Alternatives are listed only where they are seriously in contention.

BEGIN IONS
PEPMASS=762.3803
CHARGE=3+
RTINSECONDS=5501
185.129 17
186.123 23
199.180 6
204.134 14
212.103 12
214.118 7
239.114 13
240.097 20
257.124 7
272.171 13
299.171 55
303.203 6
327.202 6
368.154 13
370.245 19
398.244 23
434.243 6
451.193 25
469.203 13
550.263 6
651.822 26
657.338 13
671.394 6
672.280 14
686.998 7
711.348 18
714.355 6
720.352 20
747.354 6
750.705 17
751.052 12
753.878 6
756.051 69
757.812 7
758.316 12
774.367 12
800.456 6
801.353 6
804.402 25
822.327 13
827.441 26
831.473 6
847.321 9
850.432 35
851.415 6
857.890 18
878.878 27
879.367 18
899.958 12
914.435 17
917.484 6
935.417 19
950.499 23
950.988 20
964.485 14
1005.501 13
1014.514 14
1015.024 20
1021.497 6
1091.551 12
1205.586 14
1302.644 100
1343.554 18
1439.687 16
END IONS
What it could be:
1) QQQTVFIHPNSSLFEQQPR selected as M+1 90%
Modified residues: none | Chemical formula: C101H154N30O31 | Monoisotopic mass: 2283.1396 Da | Bonds covered: 12 of 18 | From protein: Pre-mRNA-splicing factor ATP-dependent RNA helicase DHX16 (DHX16, O60231) | Species: Homo sapiens | Neutral mass: 2284.119 Da (M+1 peak) | Residues whose order the peaks leave open: F6-I7, E15-Q17, P18-R19
Matched peaks:
mz,ion
212.103,int. PN
239.114,b2-18
240.097,b2-17
257.124,b2
272.171,y2
368.154,b3-17
469.203,b4-17
651.822,y11^2
657.338,y5
711.348,y12-18^2
714.355,b6-18
720.352,y12^2
756.051,precursor-18^3
804.402,y6
827.441,b7-18
850.432,y14^2
899.958,y15^2
917.484,y7
950.499,y16^2
964.485,b8-18
1005.501,y17-18^2
1014.514,y17^2
1015.024,y17^2 13C
1091.551,y9
1205.586,y10
1302.644,y11
1439.687,y12

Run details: Derived from Homo sapiens. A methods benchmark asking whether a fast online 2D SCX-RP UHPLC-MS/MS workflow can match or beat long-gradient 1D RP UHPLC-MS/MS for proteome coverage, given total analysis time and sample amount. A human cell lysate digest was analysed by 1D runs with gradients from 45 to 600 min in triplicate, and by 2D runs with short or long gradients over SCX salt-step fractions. Experimental condition: run type: fraction series; material: cell lysate tryptic digest; method: 2D SCX-RP UHPLC-MS/MS, long gradients; fraction: SCX 100 mM salt step. The proteins had been digested by trypsin. The peptide ions were fragmented by HCD.